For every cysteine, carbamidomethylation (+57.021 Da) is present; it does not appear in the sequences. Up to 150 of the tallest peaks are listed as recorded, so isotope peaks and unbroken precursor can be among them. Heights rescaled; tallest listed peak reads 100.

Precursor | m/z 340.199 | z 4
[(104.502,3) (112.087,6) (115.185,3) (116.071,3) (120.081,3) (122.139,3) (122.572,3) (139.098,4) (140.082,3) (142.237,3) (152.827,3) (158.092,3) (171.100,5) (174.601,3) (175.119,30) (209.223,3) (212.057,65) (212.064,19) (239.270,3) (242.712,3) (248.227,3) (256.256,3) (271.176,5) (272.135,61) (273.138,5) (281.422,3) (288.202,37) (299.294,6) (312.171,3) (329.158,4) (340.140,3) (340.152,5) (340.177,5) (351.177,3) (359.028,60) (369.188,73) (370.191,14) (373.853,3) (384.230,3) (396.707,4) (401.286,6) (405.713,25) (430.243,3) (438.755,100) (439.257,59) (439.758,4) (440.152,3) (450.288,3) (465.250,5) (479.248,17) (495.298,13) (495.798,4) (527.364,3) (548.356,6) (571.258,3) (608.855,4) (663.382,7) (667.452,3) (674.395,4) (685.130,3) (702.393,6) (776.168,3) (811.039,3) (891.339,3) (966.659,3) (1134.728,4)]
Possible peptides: {"RDPLGRDFLLR": 0.99}
Monoisotopic mass: 1356.7626 Da; Cleavages seen: 8 of 10; Protein's organism: Homo sapiens; Order taken from the database: R1-D2, G5-R6
Fragment ions:
  112.09 imm. R-17
  120.08 imm. F
  158.09 y1-17
  175.12 y1
  271.18 y2-17
  272.14 b2
  273.14 b2 13C
  288.20 y2
  329.16 internal-GRD
  351.18 b3-18
  369.19 b3
  370.19 b3 13C
  396.71 b7-18^2+
  401.29 y3
  405.71 b7^2+
  430.24 y7-17^2+
  438.76 y7^2+
  439.26 y7^2+ 13C
  439.76 y7^2+ 13C2
  465.25 b4-17
  479.25 b8^2+
  495.30 y8^2+
  495.80 y8^2+ 13C
  548.36 y4
  663.38 y5

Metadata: Organism of origin: Homo sapiens. The sample: strain: U2OS; material: cells; extract: SUMO-modified peptides enriched; method: Q Exactive HF, fractionated; fraction: fraction 6. The digestion used trypsin. Fragment ions were generated by HCD.